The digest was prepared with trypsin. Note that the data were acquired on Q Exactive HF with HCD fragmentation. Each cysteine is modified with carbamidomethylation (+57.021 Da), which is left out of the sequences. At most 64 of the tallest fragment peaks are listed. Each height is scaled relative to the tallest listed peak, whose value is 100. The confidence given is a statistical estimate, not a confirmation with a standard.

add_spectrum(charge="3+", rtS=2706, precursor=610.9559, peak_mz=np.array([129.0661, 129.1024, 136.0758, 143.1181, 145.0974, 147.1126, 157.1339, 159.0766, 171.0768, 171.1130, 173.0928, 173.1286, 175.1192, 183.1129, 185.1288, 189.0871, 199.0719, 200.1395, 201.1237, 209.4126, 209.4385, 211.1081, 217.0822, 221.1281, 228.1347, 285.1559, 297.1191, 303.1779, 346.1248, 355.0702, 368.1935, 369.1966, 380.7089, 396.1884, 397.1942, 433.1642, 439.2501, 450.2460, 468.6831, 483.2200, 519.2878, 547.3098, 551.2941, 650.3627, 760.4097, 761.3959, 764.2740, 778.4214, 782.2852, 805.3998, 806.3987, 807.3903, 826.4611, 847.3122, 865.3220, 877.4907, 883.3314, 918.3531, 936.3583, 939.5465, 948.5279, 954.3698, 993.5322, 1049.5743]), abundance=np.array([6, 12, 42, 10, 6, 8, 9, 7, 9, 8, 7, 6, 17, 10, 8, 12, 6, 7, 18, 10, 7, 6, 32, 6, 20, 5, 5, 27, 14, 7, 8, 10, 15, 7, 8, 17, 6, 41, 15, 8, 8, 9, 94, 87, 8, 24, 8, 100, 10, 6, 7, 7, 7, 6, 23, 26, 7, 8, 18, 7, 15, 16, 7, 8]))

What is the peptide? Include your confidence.
TDETDGYTAVQVTFGAR (almost certain, 99%)

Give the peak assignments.
175.1192	y1
303.1779	y3
450.2460	y4
551.2941	y5
650.3627	y6
778.4214	y7
877.4907	y8
439.2501	y8++
948.5279	y9
1049.5743	y10
217.0822	b2
346.1248	b3
782.2852	b7
883.3314	b8
954.3698	b9
760.4097	y7-H2O
761.3959	y7-NH3
380.7089	y7-H2O++
199.0719	b2-H2O
764.2740	b7-H2O
865.3220	b8-H2O
936.3583	b9-H2O
189.0871	a2
129.0661	int(GA)
143.1181	int(AV-CO)
145.0974	int(TA-CO)
171.1130	int(AV)
173.0928	int(TA)
173.1286	int(VT-CO)
183.1129	int(VT-H2O)
200.1395	int(VQ-CO)
201.1237	int(VT)
228.1347	int(VQ)
136.0758	Imm-Y

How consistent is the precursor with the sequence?
Error in ppm: +1.5 (calculated m/z 610.9550).

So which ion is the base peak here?
Peak m/z 778.4214 -> y7: the last 7 residues (QVTFGAR), charge 1+.